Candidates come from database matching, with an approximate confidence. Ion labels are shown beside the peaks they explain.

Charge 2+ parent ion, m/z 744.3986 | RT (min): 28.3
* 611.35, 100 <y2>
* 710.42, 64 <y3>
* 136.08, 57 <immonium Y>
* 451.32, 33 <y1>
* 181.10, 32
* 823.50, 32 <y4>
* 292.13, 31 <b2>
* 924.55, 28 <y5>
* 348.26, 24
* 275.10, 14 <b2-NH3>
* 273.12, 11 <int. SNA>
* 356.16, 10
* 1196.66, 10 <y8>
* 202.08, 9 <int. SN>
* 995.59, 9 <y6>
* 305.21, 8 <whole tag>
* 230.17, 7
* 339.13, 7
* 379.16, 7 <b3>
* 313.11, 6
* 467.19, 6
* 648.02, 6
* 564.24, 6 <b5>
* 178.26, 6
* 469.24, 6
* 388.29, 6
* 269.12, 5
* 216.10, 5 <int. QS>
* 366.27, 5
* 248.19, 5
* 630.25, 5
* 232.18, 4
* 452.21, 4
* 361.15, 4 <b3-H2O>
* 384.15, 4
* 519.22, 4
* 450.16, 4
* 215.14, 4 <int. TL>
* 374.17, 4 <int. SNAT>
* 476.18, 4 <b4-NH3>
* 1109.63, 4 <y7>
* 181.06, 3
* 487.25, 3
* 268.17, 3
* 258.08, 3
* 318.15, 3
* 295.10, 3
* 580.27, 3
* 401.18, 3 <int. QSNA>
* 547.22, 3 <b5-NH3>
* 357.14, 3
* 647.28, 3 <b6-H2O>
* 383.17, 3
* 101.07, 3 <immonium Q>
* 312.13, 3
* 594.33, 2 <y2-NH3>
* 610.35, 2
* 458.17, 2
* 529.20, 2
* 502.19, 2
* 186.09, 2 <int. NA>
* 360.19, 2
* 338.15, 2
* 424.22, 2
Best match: YQSNATLVC(cam)K(tmtpro)
Chance of being right: 99%
Molecular formula: C58[13C]7H107N15[15N]2O20S; Monoisotopic mass: 1486.7775 Da; Precursor error: +3.5 ppm; Share of listed intensity explained: 69%; Bond coverage: 8 of 9; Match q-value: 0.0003; Protein's organism: Mus musculus; Measured neutral mass: 1486.783 Da; Residues whose order the peaks leave open: Y1-Q2

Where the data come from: Origin (species): Mus musculus. Protein digestion was performed with trypsin. Recorded with HCD fragmentation (instrument: Orbitrap Fusion Lumos).